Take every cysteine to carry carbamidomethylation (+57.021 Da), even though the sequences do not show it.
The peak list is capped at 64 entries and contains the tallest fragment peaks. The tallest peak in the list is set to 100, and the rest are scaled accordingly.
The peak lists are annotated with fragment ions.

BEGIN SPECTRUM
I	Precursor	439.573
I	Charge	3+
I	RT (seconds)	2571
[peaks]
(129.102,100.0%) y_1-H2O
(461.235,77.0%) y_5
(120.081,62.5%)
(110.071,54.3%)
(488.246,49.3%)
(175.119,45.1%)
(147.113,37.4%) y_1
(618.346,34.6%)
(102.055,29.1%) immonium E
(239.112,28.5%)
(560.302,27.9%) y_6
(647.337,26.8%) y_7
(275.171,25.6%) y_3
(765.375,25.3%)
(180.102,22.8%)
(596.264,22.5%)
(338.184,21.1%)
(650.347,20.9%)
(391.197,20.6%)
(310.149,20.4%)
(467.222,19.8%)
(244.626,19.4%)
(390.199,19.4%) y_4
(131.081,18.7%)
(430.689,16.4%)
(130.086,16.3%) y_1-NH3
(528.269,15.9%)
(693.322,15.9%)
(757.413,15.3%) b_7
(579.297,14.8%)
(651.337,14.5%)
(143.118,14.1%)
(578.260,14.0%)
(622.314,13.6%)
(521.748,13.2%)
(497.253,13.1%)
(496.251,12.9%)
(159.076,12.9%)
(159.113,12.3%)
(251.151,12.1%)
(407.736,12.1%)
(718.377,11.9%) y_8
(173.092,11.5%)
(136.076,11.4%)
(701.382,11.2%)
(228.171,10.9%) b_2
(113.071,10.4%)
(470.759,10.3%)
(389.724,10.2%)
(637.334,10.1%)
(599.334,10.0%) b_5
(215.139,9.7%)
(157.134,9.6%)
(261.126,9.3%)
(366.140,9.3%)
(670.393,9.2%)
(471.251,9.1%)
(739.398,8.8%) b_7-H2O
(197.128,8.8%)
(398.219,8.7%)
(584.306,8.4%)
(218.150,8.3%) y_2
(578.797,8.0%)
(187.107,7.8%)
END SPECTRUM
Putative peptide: VKEIEASVADGAK, high
Theoretical neutral mass: 1315.6983 Da; Intensity explained: 33%; Measured neutral mass: 1315.697 Da; Stretches of unproven order: V1-K2, E3-E5

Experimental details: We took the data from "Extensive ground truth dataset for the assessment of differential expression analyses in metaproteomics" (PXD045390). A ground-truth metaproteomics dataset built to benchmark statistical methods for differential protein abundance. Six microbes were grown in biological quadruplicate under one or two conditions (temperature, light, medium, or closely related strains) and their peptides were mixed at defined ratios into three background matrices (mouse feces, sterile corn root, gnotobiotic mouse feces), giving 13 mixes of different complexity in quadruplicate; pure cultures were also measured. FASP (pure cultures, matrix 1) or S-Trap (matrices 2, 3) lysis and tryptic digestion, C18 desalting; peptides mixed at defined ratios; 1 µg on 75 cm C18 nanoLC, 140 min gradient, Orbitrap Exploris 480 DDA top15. Protease for the digest: trypsin. Spectra were acquired by HCD fragmentation; the instrument was Orbitrap Exploris 480.